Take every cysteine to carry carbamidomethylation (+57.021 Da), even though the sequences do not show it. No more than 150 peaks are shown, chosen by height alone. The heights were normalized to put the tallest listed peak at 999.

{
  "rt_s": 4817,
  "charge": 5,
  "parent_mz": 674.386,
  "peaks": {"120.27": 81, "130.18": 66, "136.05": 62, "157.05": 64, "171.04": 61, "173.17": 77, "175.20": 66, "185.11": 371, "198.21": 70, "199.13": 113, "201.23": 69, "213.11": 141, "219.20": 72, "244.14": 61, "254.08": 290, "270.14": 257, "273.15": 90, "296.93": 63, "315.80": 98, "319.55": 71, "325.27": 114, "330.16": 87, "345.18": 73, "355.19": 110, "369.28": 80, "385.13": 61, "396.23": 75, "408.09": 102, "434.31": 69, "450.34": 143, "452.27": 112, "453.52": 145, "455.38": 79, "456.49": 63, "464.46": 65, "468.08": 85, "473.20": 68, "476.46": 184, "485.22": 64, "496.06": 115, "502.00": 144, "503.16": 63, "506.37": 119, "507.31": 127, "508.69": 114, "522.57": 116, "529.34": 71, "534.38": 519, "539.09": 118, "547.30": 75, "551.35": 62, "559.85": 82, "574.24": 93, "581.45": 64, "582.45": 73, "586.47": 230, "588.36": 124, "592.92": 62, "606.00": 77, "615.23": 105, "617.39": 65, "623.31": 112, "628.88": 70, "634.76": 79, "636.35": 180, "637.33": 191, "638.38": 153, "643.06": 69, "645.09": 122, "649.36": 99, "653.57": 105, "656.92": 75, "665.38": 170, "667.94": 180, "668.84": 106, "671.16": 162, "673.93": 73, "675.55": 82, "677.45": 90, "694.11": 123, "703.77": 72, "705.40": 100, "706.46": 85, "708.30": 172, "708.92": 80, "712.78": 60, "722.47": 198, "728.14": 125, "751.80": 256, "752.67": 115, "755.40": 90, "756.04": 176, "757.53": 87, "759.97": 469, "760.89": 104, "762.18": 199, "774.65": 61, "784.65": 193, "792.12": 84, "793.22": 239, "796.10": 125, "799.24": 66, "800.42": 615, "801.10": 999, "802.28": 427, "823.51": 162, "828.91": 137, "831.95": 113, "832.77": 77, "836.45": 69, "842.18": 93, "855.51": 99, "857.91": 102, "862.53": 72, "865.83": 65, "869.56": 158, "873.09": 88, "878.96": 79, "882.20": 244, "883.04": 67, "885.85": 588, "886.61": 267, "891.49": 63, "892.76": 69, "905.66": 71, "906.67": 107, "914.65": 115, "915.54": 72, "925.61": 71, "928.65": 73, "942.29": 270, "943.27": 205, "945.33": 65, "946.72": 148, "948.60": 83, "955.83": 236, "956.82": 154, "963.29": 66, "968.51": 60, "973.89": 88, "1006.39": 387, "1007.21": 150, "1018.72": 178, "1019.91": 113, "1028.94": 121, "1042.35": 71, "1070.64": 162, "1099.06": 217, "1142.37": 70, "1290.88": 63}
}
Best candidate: GTLLPRPGILPGDVVLGLPSSGVHSNGFSLVRR
ID confidence: secure, 99%
Monoisotopic mass: 3366.8888 Da; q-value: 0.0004; Protein's organism: Methylorubrum extorquens; Measured neutral mass: 3366.894 Da; Residues whose order the peaks leave open: G1-L4, P5-I9, P11-V14, G17-S25, N26-R32
Annotation:
- y1, 175.20
- y8, 948.60
- y17++, 885.85
- y18++, 942.29
- b4, 385.13
- b9, 905.66
- b9++, 453.52
- b10, 1018.72
- b14++, 694.11
- a3, 244.14
- b16++ or y15++, 800.42
- imm F, 120.27
- b10 isotope, 1019.91

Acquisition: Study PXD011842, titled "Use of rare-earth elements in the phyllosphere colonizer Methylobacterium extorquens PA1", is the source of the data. The sample comes from Methylorubrum extorquens PA1. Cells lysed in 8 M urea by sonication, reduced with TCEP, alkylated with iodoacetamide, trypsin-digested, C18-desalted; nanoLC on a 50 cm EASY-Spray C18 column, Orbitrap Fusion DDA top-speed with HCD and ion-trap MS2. Recorded for this sample: strain: PA1; material: bacterial cells. The proteins had been digested by trypsin. Instrument = Orbitrap Fusion; fragmentation = HCD. Expect fragment mass errors of up to 0.5 m/z.